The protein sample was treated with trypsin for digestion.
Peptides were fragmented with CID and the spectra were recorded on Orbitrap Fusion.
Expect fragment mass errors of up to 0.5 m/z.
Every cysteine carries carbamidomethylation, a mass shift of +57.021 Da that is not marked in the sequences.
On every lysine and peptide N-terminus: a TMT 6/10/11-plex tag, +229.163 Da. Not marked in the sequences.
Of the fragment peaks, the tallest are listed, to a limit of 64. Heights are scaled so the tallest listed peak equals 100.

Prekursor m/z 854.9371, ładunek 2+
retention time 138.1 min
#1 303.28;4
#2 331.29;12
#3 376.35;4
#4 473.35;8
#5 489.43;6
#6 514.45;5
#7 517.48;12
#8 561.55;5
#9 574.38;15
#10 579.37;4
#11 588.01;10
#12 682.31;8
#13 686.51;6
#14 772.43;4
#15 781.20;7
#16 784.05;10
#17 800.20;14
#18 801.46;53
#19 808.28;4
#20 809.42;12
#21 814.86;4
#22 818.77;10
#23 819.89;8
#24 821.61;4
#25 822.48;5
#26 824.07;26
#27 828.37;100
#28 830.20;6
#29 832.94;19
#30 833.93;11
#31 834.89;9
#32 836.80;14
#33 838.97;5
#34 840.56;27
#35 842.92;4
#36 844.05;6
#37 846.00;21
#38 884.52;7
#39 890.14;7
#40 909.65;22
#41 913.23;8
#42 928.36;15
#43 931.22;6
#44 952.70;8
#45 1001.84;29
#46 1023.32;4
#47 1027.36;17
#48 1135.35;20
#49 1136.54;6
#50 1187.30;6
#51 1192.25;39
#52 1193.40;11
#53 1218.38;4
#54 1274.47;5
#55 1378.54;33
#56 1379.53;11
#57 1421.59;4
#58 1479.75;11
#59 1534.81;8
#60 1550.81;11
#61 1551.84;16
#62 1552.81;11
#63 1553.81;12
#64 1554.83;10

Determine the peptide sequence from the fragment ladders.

The precursor ion at m/z 854.9371 carries charge 2+, so its neutral mass is 1707.860 Da.

Reading from the C-terminal end, the y series starts at water plus a proton (19.018):
y ion 682.31: +663.29 = a gap of unknown composition
y ion 781.20: +98.89 = V
y ion 1135.35: +354.15 = a gap of unknown composition
y ion 1192.25: +56.90 = G
y ion 1378.54: +186.29 = W
Gap between the last y ion and the whole peptide (MH+): 330.33 = T with the terminal +229.16

With a proton (1.007) as the starting point, the b ladder from the N-terminus reads:
b1 331.29: +330.28 = T with the terminal +229.16
b3 574.38: +243.09 = tentatively D + Q, or E + N, or G + W, or R + S, order unknown
b5 800.20: +225.82 = tentatively E + P, or L/I + L/I, order unknown
b6 928.36: +128.16 = Q
b7 1027.36: +99.00 = V
b8 1187.30: +159.94 = C(+57.02)
b9 1274.47: +87.17 = S
b10 1421.59: +147.12 = F
b11 1534.81: +113.22 = L/I
Delta (MH+ - H2O - last b): 156.05 = R

Combined: TWG<225.82>QVCSFLR. These steps give only the mass of each gap. L stands for leucine or isoleucine, which have the same mass.

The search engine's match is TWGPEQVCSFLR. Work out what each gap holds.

Gap 225.82 -> PE (226.095)
Whole peptide: calculated 1707.861 Da, measured 1707.860.

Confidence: very strong, 99%
Peak identities: a(1) at 303.28 | b(1) at 331.29 | b(3) at 574.38 | y(5) at 682.31 | a(5) at 772.43 | y(6) at 781.20 | b(5) at 800.20 | precursor-H2O++ at 846.00 | b(6) at 928.36 | b(7) at 1027.36 | y(9) at 1135.35 | y(9) isotope at 1136.54 | b(8) at 1187.30 | y(10) at 1192.25 | y(10) isotope at 1193.40 | b(9) at 1274.47 | y(11) at 1378.54 | y(11) isotope at 1379.53 | b(10) at 1421.59 | b(11) at 1534.81